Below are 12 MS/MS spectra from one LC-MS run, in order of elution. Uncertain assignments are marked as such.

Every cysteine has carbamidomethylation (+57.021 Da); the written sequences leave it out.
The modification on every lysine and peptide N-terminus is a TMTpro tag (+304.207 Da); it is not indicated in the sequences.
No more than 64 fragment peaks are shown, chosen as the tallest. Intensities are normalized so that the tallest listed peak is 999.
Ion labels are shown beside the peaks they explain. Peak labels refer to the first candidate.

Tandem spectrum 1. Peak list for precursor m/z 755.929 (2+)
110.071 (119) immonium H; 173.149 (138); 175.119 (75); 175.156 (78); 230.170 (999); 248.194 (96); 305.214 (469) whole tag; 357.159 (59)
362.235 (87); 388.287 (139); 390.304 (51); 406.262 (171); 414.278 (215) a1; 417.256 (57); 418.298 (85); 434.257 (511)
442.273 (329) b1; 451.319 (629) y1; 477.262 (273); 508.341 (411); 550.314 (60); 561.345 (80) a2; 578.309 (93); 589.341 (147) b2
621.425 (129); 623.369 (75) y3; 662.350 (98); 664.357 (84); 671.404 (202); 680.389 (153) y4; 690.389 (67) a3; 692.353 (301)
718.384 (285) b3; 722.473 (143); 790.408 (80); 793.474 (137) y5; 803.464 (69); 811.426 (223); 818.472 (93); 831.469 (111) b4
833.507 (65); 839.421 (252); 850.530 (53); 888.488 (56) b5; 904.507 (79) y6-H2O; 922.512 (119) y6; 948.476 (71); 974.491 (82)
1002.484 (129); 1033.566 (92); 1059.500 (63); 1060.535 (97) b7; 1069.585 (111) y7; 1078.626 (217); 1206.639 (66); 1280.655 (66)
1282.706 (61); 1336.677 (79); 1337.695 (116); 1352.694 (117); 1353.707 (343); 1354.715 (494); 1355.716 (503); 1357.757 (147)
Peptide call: HFELGGDK
ID confidence: very strong
Not ruled out: n/a
Modifications: only the fixed ones; Intensity explained: 30%; Bonds covered: 6 of 7; Observed mass: 1509.843 Da
Further peaks fit a co-eluting peptide: GDTNFYGK [z=2] - b2 (477.262) | y2 (508.341) | b3 (578.309) | y3 (671.404) | b4 (692.353) | y4 (818.472) | b5 (839.421) | b6 (1002.484) | y6 (1033.566) | b7 (1059.500)

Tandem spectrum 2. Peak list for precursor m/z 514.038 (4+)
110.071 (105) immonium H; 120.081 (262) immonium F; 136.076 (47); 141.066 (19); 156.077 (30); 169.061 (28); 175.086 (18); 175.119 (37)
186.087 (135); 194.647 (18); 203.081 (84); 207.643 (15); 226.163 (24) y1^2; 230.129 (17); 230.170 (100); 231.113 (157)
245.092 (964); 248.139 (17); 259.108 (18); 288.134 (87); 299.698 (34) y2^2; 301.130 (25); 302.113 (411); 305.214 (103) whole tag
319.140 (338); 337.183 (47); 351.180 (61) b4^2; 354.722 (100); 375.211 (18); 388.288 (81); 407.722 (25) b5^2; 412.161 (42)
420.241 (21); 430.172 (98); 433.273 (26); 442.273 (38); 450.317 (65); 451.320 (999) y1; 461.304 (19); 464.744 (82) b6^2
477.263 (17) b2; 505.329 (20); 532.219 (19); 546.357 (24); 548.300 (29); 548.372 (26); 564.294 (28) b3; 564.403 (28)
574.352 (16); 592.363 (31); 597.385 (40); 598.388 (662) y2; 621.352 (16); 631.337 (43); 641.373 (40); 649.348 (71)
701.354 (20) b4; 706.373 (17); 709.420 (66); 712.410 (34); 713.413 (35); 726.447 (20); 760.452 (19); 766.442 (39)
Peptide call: GDSHLNVQVSNFK
ID confidence: very strong
Not ruled out: n/a
Modifications: only the fixed ones; Intensity explained: 39%; Bonds covered: 7 of 12; Observed mass: 2052.123 Da

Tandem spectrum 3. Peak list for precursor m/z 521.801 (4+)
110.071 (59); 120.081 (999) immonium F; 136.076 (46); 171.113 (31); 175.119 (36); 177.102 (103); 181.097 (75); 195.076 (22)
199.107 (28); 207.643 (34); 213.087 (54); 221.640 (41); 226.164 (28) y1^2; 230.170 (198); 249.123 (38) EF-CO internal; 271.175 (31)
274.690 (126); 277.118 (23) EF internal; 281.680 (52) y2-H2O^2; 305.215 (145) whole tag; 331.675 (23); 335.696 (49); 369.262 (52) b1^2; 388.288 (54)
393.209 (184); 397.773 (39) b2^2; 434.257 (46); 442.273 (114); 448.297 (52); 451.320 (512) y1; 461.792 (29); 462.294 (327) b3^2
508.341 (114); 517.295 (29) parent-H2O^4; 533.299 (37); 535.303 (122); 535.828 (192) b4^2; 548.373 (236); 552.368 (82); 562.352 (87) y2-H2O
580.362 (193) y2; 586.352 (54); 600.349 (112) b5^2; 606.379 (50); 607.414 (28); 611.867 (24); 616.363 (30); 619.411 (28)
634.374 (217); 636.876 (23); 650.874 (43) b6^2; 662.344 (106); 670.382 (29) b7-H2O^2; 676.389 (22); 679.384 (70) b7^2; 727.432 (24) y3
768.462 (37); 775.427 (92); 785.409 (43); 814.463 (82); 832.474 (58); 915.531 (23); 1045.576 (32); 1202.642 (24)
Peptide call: KGEFETGFEK
ID confidence: very strong
Not ruled out: n/a
Modifications: only the fixed ones; Intensity explained: 50%; Bonds covered: 9 of 9; Observed mass: 2083.175 Da

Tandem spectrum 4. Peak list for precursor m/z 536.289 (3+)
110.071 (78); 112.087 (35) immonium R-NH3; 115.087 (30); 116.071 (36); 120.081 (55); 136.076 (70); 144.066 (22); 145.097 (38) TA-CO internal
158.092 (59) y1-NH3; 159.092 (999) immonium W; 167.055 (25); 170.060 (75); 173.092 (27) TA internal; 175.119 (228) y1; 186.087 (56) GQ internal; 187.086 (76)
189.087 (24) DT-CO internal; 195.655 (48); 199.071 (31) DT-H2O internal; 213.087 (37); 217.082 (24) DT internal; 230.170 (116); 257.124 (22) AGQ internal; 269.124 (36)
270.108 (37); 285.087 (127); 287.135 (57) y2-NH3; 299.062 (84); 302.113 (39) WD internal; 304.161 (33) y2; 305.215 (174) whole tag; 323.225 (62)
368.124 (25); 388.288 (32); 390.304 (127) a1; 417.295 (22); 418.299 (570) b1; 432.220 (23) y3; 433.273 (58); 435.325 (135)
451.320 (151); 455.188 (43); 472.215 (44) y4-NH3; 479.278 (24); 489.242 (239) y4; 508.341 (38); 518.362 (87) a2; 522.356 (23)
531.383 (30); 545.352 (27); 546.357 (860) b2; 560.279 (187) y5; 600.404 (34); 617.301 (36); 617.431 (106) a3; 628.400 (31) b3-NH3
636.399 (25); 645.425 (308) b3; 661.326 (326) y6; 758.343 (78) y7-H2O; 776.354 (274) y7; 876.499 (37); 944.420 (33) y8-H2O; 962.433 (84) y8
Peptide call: LQVWDTAGQER
ID confidence: very strong
Not ruled out: n/a
Modifications: only the fixed ones; Intensity explained: 75%; Bonds covered: 10 of 10; Observed mass: 1605.845 Da

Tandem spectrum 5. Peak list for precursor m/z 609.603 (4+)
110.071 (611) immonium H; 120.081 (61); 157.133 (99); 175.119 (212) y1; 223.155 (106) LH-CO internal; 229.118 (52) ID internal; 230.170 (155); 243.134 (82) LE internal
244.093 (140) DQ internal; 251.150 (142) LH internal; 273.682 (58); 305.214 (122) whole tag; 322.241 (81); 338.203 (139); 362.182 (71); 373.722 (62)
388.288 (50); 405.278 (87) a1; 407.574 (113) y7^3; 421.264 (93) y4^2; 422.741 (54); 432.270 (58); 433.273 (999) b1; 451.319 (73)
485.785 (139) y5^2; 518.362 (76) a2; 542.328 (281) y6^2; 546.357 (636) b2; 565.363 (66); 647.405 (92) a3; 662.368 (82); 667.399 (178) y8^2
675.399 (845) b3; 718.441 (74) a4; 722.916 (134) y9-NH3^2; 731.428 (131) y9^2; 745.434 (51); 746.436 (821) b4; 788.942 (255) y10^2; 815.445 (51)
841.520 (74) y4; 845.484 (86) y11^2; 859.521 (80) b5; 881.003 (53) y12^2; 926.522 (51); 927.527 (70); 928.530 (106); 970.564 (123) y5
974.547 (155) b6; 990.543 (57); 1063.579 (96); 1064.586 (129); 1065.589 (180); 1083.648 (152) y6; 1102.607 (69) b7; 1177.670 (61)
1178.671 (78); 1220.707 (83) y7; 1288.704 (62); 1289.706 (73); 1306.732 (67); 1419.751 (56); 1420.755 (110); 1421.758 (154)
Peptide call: QLEAIDQLHLEYAKR
ID confidence: very strong
Not ruled out: n/a
Modifications: only the fixed ones; Intensity explained: 74%; Bonds covered: 12 of 14; Observed mass: 2434.383 Da

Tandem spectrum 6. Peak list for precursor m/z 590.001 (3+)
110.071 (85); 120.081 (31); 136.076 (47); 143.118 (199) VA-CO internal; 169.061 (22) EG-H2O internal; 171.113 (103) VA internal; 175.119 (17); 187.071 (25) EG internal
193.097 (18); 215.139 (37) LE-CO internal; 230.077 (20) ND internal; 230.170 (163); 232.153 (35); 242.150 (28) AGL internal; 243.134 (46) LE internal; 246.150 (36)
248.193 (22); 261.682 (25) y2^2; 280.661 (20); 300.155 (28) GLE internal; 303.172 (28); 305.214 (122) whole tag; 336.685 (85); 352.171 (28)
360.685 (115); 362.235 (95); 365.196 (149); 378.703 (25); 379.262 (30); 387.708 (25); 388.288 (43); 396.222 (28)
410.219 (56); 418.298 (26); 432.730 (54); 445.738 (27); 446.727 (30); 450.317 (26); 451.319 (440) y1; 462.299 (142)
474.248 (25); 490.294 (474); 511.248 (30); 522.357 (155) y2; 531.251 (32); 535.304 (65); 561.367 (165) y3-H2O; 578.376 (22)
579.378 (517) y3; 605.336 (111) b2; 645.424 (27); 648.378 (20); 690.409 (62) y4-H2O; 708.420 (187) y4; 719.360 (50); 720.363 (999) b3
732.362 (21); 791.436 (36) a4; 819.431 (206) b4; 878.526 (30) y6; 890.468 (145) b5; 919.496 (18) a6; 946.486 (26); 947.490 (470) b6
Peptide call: WNDVAGLEGAK
ID confidence: very strong
Not ruled out: n/a
Modifications: only the fixed ones; Intensity explained: 65%; Bonds covered: 9 of 10; Observed mass: 1766.981 Da

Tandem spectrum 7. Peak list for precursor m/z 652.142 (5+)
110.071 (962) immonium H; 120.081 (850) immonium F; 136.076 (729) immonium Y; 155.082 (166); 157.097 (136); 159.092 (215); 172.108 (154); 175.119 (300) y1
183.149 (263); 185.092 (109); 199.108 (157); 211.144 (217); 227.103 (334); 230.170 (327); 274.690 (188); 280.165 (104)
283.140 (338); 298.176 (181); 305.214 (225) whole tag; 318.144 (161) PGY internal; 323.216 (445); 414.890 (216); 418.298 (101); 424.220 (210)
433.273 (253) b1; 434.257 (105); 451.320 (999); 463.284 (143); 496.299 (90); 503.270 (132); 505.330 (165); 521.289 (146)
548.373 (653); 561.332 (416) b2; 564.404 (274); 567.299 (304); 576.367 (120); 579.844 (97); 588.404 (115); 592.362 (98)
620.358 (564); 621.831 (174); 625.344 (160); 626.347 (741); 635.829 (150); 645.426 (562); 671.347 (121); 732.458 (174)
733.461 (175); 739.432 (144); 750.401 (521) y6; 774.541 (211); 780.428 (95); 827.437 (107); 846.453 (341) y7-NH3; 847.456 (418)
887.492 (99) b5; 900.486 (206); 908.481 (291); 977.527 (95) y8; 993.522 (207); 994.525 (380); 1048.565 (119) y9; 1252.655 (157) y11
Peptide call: QQPTQFINPETPGYVGFANLPNQVHR
ID confidence: strong
Not ruled out: n/a
Modifications: only the fixed ones; Intensity explained: 30%; Bonds covered: 8 of 25; Observed mass: 3255.674 Da

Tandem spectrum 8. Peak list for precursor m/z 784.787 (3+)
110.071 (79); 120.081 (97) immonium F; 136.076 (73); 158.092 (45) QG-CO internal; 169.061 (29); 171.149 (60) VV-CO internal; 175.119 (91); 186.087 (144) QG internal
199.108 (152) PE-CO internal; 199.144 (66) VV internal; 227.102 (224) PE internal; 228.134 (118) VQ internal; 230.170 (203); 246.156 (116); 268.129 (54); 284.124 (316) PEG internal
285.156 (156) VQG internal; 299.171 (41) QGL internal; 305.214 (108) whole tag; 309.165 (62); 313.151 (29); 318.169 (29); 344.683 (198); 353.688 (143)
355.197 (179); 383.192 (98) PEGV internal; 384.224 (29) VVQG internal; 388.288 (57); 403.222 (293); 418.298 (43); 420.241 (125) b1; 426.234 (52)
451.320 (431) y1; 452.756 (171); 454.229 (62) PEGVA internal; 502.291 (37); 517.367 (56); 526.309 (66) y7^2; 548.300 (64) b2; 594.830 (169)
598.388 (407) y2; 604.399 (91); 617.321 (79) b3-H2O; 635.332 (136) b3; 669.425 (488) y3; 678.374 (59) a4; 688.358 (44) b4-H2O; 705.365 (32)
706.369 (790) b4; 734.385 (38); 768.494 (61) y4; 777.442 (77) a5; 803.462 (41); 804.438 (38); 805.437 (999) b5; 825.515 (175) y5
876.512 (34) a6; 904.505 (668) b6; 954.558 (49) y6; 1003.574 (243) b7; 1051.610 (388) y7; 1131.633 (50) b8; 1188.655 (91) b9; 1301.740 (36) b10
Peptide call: DQSAVVVQGLPEGVAFK
ID confidence: very strong
Not ruled out: n/a
Modifications: only the fixed ones; Intensity explained: 75%; Bonds covered: 16 of 16; Observed mass: 2351.339 Da

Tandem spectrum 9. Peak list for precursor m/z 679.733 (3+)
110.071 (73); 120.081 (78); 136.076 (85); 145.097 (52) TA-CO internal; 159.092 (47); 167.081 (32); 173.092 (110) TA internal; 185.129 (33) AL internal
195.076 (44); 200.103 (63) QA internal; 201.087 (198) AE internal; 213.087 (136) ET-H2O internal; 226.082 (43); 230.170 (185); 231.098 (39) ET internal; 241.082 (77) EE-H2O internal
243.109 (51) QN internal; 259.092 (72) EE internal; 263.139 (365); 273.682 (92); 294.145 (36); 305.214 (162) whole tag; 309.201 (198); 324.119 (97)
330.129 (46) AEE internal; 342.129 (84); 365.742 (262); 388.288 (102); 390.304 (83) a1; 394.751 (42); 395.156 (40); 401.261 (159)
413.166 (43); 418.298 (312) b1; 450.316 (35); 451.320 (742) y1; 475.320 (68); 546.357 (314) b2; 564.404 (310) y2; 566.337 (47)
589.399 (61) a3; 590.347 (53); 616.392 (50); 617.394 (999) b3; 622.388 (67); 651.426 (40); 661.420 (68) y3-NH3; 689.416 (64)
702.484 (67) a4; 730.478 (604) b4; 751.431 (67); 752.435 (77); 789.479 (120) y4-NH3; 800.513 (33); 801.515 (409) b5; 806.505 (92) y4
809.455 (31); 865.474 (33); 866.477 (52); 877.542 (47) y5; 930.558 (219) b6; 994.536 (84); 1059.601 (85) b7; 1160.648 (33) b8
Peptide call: IQALAEETAQNLK
ID confidence: very strong
Not ruled out: n/a
Modifications: only the fixed ones; Intensity explained: 66%; Bonds covered: 11 of 12; Observed mass: 2036.177 Da

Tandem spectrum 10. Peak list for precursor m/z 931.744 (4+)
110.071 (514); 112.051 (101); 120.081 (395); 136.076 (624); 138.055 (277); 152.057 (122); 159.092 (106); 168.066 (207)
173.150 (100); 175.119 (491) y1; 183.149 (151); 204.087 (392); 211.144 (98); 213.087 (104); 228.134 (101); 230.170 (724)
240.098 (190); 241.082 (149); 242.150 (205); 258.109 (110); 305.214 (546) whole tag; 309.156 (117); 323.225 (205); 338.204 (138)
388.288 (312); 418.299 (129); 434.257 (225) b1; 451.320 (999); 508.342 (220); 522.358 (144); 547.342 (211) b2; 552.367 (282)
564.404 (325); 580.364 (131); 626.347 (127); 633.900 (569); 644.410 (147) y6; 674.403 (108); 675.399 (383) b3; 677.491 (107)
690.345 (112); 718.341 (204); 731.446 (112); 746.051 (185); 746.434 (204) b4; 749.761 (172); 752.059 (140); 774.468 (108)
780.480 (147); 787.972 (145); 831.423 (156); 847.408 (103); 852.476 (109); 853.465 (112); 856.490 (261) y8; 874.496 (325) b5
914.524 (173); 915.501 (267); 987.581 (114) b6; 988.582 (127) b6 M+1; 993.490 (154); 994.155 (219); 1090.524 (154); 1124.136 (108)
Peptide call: ELQAQLQEQQVQVEMDM(ox)SKPDLTAALR
ID confidence: weak
Not ruled out: ELQAQLQEQQVQVEM(ox)DMSKPDLTAALR - weak
Observed mass: 3722.947 Da

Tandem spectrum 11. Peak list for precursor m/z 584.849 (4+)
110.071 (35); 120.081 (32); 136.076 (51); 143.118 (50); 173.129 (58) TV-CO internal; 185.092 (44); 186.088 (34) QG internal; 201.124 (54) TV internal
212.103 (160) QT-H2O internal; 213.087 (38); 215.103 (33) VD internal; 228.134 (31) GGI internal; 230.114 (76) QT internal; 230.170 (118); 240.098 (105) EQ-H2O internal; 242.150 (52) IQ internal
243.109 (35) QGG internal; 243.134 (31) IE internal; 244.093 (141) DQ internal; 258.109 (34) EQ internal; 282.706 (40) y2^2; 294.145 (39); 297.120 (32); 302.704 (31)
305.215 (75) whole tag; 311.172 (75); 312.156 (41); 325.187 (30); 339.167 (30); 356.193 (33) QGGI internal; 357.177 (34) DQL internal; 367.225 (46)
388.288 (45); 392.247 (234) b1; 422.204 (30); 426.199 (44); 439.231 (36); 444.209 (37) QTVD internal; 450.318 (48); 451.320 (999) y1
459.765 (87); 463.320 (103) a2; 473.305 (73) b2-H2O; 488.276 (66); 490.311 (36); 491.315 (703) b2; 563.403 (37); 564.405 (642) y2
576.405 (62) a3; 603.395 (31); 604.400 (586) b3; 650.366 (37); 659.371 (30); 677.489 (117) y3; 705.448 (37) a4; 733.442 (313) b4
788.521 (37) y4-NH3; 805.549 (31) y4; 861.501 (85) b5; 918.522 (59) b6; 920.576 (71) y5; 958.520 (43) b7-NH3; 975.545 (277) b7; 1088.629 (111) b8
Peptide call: SVIEQGGIQTVDQLIK
ID confidence: very strong
Not ruled out: n/a
Modifications: only the fixed ones; Intensity explained: 82%; Bonds covered: 13 of 15; Observed mass: 2335.367 Da

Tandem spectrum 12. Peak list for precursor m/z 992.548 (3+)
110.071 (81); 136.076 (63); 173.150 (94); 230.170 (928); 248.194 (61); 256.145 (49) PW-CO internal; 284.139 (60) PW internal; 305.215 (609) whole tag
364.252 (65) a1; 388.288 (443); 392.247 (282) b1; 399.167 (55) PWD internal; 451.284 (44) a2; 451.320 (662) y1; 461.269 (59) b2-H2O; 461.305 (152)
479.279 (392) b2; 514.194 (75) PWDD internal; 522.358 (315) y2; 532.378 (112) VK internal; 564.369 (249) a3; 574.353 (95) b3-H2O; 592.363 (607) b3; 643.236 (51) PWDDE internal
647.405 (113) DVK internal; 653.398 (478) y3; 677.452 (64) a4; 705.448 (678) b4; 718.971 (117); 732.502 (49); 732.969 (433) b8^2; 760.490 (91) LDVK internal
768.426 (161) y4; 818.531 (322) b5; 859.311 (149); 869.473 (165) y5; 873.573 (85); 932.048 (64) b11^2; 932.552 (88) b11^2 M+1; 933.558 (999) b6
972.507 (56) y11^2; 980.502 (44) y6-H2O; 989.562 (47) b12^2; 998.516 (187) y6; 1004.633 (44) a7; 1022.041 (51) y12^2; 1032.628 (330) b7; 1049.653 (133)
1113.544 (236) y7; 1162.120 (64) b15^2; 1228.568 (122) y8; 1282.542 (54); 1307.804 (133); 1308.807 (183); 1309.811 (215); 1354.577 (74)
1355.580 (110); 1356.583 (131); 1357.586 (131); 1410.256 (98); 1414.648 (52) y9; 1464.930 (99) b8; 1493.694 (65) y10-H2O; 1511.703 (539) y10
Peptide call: SSILLDVKPWDDETDMAK
ID confidence: very strong
Not ruled out: n/a
Modifications: only the fixed ones; Intensity explained: 73%; Bonds covered: 17 of 17; Observed mass: 2974.622 Da

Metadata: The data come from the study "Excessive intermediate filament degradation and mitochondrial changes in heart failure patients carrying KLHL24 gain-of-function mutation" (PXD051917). Biological source: Homo sapiens. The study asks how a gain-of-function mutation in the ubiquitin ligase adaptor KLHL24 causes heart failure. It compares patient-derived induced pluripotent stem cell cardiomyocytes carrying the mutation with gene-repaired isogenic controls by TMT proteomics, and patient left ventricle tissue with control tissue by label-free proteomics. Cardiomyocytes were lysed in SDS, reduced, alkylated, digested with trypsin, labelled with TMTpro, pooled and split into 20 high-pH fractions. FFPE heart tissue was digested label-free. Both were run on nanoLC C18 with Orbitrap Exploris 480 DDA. Cleaved with trypsin. Precursors were fragmented using HCD; instrument: Orbitrap Exploris 480.